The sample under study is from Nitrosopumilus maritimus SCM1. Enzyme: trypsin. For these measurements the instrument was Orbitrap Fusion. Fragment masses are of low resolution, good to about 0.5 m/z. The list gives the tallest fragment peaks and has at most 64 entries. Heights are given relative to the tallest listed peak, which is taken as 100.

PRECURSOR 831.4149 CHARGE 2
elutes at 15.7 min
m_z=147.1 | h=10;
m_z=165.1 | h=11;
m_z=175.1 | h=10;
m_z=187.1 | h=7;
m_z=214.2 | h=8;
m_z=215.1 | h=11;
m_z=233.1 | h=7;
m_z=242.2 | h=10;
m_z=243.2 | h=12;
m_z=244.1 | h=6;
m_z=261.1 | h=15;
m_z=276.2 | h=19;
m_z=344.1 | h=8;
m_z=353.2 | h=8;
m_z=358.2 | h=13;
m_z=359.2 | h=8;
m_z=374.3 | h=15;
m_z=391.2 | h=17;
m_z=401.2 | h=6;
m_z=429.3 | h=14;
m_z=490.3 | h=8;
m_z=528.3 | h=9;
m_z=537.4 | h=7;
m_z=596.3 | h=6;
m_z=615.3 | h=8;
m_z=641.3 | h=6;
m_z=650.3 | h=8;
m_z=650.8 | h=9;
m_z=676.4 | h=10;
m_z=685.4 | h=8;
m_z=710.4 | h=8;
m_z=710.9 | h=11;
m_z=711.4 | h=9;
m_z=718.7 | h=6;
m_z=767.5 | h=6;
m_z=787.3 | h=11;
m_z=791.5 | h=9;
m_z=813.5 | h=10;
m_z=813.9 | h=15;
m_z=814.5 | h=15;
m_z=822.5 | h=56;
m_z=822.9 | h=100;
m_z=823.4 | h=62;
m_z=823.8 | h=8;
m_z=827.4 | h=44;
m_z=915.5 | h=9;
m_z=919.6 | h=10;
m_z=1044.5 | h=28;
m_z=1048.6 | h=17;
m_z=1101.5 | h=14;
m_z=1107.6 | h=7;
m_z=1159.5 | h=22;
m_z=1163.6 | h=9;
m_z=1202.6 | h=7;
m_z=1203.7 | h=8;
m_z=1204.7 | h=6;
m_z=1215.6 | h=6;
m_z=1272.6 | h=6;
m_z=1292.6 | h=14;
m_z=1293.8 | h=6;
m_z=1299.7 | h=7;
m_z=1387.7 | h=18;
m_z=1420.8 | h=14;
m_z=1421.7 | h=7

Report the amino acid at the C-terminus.
Arginine, R.

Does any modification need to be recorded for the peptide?
No.

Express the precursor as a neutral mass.
In daltons, 1660.815, from (m/z − 1.00728) × 2.

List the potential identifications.
1. QIQEDEKDSVMAIR [confident, 99%]

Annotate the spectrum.
175.1 is y1, 214.2 is a2, 242.2 is b2, 353.2 is b3-NH3, 490.3 is y4, 537.4 is b9(2+), 596.3 is b5-H2O, 676.4 is y6, 710.9 is y12(2+), 767.5 is y13(2+), 791.5 is y7, 822.5 is precursor-H2O(2+), 919.6 is y8, 1048.6 is y9, 1163.6 is y10, 1292.6 is y11, 1293.8 is y11 13C, 1420.8 is y12, 1421.7 is y12 13C

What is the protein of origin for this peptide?
Swt1-like HEPN domain-containing protein (Nmar_0615, A9A382), residues 106 to 119.

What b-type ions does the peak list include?
b2 and b9.

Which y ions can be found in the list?
y1, y4, y6, y7, y8, y9, y10, y11, y12 and y13.